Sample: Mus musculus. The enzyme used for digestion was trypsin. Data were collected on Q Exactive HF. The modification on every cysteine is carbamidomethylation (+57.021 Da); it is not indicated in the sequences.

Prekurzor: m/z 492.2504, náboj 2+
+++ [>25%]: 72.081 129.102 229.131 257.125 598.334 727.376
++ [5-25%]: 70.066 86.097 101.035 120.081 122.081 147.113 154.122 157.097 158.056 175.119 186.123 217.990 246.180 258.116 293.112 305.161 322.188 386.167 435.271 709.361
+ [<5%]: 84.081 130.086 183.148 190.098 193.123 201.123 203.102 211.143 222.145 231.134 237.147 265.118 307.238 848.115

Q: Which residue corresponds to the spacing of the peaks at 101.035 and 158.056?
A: The gap equals 57.021 and corresponds to glycine (G), which has a residue mass of 57.021.

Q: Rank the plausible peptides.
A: (+43.01)-GGVEYLFR
Est. probability: 0.90

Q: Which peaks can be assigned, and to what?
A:
| m/z | ion |
|---|---|
| 72.081 | V immonium |
| 86.097 | L/I immonium |
| 101.035 | b1 |
| 120.081 | F immonium |
| 129.102 | internal GV-CO |
| 157.097 | internal GV |
| 158.056 | b2 |
| 175.119 | y1 |
| 229.131 | a3 |
| 257.125 | b3 |
| 265.118 | internal EY-CO |
| 293.112 | internal EY |
| 305.161 | y2-NH3 |
| 322.188 | y2 |
| 386.167 | b4 |
| 435.271 | y3 |
| 598.334 | y4 |
| 709.361 | y5-H2O |
| 727.376 | y5 |

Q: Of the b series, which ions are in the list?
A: b1, b2, b3 and b4.

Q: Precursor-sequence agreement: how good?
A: Using the theoretical m/z of 492.2509, one obtains an error of -1.0 ppm.

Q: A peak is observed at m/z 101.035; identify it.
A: m/z 101.035 corresponds to b1, i.e. the first residue (G), charge 1+.

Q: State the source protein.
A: Titin (Ttn, A2ASS6), residues 14945 to 14952.